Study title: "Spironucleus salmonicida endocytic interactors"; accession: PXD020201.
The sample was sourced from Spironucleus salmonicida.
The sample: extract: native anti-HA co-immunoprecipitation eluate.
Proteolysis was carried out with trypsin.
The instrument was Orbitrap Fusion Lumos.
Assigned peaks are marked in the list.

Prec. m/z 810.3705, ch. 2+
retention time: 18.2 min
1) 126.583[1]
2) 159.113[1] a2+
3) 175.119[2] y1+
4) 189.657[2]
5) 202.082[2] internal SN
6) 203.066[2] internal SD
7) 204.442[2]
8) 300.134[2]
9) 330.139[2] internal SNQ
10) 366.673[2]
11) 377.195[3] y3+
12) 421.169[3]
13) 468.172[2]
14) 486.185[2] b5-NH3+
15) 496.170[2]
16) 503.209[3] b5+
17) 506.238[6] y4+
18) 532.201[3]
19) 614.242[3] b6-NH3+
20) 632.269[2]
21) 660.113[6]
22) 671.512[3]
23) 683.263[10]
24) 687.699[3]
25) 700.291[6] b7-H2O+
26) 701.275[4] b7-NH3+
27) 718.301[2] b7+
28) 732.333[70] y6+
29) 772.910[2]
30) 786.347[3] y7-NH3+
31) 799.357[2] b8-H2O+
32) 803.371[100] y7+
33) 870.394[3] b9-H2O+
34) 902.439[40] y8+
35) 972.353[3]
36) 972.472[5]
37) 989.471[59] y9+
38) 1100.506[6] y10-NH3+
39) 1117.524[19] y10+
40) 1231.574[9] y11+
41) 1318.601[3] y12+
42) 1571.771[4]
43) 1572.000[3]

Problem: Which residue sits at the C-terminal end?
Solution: Arginine (R).

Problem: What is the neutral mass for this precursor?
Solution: 1618.726 Da, obtained as 2 × (m/z − 1.00728).

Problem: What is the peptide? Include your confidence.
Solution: VSDSNQSVAPEEMAR
P(correct): 99%

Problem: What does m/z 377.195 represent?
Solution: The annotation at m/z 377.195 is y3+, which stands for the last 3 residues (MAR), charge 1+.

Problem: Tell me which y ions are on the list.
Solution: y1, y3, y4, y6, y7, y8, y9, y10, y11 and y12.

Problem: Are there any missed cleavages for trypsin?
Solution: Count: 0.

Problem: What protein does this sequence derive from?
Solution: Nucleolar GTP-binding protein 1 (SS50377_13320, V6M061), residues 616 to 630.